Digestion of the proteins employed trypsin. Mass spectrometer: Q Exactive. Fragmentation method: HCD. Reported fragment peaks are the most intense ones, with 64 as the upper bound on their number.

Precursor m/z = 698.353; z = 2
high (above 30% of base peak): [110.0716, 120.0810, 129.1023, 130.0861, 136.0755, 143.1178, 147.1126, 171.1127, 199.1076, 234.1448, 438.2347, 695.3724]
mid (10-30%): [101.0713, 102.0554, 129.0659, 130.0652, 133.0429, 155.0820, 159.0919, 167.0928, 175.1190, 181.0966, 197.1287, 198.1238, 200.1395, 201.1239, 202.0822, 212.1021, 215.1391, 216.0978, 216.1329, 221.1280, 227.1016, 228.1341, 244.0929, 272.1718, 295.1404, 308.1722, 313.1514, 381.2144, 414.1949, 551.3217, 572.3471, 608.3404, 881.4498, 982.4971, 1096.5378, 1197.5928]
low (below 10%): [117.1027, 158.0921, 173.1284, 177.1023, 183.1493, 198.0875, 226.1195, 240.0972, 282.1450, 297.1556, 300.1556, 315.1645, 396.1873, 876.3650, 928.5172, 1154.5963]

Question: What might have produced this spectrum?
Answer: TPTNTWSGLGFSK - confident, 99%

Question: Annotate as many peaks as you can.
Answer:
147.1126 → y1
234.1448 → y2
381.2144 → y3
438.2347 → y4
551.3217 → y5
608.3404 → y6
695.3724 → y7
881.4498 → y8
982.4971 → y9
1096.5378 → y10
1197.5928 → y11
199.1076 → b2
300.1556 → b3
414.1949 → b4
129.1023 → y1-H2O
130.0861 → y1-NH3
216.1329 → y2-H2O
181.0966 → b2-H2O
282.1450 → b3-H2O
396.1873 → b4-H2O
171.1127 → a2
198.0875 → int. TN-H2O
216.0978 → int. TN
228.1341 → int. GLG
295.1404 → int. PTN-H2O
313.1514 → int. PTN
315.1645 → int. SGLG
120.0810 → Imm-F
159.0919 → Imm-W